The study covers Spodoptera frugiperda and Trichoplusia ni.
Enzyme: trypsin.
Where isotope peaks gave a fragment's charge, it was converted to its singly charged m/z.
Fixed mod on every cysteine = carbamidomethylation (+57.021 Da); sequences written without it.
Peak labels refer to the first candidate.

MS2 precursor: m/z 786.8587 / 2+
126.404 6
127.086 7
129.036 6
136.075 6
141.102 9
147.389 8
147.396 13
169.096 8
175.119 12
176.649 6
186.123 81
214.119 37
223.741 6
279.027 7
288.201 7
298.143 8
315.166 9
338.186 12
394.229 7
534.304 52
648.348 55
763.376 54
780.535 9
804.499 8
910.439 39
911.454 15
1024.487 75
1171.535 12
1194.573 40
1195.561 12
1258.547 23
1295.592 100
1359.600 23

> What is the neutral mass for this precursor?
1571.703 Da, from (m/z − 1.00728) × 2.

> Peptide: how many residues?
Residues: 13.

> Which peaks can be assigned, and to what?
y1 175.119, y2 338.186, y4 534.304, y5 648.348, y6 763.376, y7 910.439, y8 1024.487, y9 1171.535, y10 1258.547, y11 1359.600, b2 214.119, b3 315.166, b3-NH3 298.143, a2 186.123, Y immonium 136.075

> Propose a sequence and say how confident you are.
NVTSM(ox)NFDNPVYR - 0.99

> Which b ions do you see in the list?
b2 and b3.

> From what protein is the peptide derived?
Very low-density lipoprotein receptor-like isoform X8 (LOC118276760, A0A9R0DX10, Spodoptera frugiperda), residues 896 to 908; number of other genes with the same peptide: 2.

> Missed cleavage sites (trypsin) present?
There are none.

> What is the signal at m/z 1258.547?
m/z 1258.547 = y10; the last 10 residues (SMNFDNPVYR), charge 1+.